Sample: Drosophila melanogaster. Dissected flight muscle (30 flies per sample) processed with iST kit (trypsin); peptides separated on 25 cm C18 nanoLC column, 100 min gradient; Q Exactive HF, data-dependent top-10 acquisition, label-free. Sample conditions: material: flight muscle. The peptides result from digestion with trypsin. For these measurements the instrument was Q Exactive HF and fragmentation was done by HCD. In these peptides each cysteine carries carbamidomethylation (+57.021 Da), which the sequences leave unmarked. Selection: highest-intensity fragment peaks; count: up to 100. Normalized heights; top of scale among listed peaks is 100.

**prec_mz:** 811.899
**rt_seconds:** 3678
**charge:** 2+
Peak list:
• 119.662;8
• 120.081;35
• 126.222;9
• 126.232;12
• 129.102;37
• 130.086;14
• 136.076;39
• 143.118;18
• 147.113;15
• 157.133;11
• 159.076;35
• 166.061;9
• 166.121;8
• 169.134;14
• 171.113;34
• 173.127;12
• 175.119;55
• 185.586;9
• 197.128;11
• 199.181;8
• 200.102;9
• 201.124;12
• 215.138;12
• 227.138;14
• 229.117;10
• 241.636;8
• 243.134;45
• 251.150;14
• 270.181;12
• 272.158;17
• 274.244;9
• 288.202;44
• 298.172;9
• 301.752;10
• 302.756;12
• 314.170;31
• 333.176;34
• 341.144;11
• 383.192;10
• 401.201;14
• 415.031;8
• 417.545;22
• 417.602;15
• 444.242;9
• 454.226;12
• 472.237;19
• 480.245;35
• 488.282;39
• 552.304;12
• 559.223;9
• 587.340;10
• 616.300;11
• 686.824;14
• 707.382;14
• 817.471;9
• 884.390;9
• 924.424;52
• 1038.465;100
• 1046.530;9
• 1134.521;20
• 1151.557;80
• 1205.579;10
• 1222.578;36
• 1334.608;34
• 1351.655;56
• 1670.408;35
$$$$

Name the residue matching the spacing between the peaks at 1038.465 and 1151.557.
Gap 113.092: leucine or isoleucine (L/I), residue mass 113.084.

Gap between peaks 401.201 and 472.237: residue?
Observed difference: 71.036. Matching residue: alanine (A). Residue mass: 71.037.

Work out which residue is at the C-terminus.
Lysine [K].

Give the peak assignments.
| m/z | ion |
|---|---|
| 120.081 | imm(F) |
| 129.102 | y1-H2O |
| 130.086 | y1-NH3 |
| 147.113 | y1 |
| 159.076 | b2 |
| 215.138 | int. LE-CO |
| 243.134 | int. LE |
| 272.158 | b3 |
| 314.170 | int. ALE |
| 333.176 | y3 |
| 383.192 | b4-H2O |
| 401.201 | b4 |
| 444.242 | a5 |
| 454.226 | b5-H2O |
| 472.237 | b5 |
| 480.245 | y4 |
| 707.382 | y6 |
| 924.424 | y8 |
| 1038.465 | y9 |
| 1134.521 | y10-NH3 |
| 1151.557 | y10 |
| 1205.579 | y11-NH3 |
| 1222.578 | y11 |
| 1334.608 | y12-NH3 |
| 1351.655 | y12 |

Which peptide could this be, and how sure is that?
{"SALEAINGCNLFGEK": 0.99}

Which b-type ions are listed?
b2, b3, b4 and b5.